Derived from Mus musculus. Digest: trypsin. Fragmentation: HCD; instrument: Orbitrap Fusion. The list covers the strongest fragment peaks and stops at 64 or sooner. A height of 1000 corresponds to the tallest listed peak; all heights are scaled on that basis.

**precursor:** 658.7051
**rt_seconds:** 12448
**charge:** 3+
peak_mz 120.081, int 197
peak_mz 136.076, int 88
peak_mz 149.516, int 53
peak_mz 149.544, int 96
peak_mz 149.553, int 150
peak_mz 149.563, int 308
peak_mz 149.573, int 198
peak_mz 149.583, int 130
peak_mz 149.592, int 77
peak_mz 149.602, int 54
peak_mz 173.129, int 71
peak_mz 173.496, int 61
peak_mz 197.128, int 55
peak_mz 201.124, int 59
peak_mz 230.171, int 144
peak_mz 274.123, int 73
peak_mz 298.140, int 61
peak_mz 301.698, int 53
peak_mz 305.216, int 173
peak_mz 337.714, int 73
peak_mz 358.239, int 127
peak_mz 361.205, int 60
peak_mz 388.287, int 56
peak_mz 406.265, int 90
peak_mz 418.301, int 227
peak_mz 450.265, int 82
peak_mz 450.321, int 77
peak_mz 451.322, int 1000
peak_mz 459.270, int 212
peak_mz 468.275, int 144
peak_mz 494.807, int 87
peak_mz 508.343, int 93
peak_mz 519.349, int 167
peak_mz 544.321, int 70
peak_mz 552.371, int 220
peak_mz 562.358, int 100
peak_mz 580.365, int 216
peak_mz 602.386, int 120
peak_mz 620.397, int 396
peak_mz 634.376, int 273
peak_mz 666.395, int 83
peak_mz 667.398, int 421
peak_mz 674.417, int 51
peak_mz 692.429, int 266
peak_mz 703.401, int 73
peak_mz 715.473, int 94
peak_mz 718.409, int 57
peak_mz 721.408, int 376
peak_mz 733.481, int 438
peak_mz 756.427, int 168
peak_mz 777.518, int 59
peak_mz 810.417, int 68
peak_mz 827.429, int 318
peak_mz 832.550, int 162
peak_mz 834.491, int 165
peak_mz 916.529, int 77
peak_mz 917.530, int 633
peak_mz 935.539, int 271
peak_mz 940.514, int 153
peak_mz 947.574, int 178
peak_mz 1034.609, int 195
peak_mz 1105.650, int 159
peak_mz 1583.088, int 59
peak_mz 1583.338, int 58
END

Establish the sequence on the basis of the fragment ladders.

The neutral mass of the precursor (m/z 658.7051, 3+) is 1973.093 Da.

From the C-terminus, the y series, with water plus one proton (19.018) as its origin:
y1 451.322: +432.304 = K(+304.21)
y2 580.365: +129.043 = E
y3 667.398: +87.033 = S
y4 827.429: +160.031 = C(+57.02)
y5 940.514: +113.085 = L/I
MH+ - last y ion: 1033.59 = a stretch that the mass alone does not identify

b fragments, read from the N-terminus, starting with one proton (1.007):
b1 418.301: +417.294 = L/I with the terminal +304.21
b2 519.349: +101.048 = T
b3 634.376: +115.027 = possibly D
b4 721.408: +87.032 = S
b5 834.491: +113.083 = L/I
b6 935.539: +101.048 = T
b7 1034.609: +99.070 = V

Reading, N- to C-terminus: [TMTpro]-LT[115.027 Da]SLTVLC[Carbamidomethyl]SEK[TMTpro] (unresolved stretches are given as masses). L = Leu or Ile.

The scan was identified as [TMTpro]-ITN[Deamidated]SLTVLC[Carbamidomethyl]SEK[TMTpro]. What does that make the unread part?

The gap of 115.027 is N[Deamidated], calculated 115.027.
Its calculated mass is 1973.100 Da, and the precursor gives 1973.093.

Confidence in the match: 99%
Fragment ions: 173.129 is int(SL-CO), 201.124 is int(SL), 274.123 is int(LC[Carbamidomethyl]), 305.216 is tag ion, 418.301 is b1, 451.322 is y1, 519.349 is b2, 562.358 is y2-H2O, 580.365 is y2, 634.376 is b3, 667.398 is y3, 703.401 is b4-H2O, 721.408 is b4, 827.429 is y4, 834.491 is b5, 917.530 is b6-H2O, 935.539 is b6, 940.514 is y5, 1034.609 is b7